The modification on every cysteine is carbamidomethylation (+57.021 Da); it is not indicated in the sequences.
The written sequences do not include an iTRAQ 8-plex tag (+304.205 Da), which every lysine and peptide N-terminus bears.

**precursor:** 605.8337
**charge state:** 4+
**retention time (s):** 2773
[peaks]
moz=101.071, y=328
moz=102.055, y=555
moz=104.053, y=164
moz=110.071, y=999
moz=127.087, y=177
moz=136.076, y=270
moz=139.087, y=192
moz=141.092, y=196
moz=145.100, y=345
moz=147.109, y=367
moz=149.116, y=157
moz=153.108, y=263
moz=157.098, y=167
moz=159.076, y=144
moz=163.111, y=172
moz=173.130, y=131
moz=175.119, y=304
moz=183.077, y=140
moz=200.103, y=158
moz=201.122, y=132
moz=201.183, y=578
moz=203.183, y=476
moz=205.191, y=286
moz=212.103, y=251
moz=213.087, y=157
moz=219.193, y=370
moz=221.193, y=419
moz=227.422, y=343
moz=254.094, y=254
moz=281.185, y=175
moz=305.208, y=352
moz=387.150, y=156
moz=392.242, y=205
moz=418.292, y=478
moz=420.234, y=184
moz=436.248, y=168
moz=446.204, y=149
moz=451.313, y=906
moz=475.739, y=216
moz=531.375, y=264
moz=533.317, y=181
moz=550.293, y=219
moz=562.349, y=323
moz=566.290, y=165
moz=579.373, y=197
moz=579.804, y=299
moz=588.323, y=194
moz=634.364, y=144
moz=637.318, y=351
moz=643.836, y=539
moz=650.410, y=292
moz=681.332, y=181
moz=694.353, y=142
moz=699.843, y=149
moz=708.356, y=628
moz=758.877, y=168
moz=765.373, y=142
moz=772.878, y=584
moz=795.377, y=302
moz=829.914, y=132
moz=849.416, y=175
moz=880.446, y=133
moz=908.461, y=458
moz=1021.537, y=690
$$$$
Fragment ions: y1 451.313, y2 579.373, y3 650.410, b1 436.248, b2 550.293, b3 681.332, b4 795.377, b5 908.461, b6 1021.537, b7++ 579.804, b8++ 643.836, b9++ 708.356, b10++ 772.878, y2-NH3 562.349, b9-NH3++ 699.843, internal-QEE 387.150, imm Q 101.071, imm E 102.055, imm M 104.053, imm H 110.071, tag ion 305.208
Top candidate: MNMNILHQEELIAQK (confidence 0.99)
Modified residues: only the fixed ones
Elemental formula: C91[13C]14H178N28[15N]2O30S2
Monoisotopic mass: 2419.3177 Da
Bonds covered: 13 of 14
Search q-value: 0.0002
Measured neutral mass: 2419.306 Da
Residues the ladder does not order: none

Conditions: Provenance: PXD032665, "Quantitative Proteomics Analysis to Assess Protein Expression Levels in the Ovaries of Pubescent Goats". The material is from Capra hircus. Experimental condition: strain: Anhui white goat; material: ovary; itraq mix: prepubertal and pubertal ovaries. Digestion was done with trypsin. Instrument: Q Exactive HF.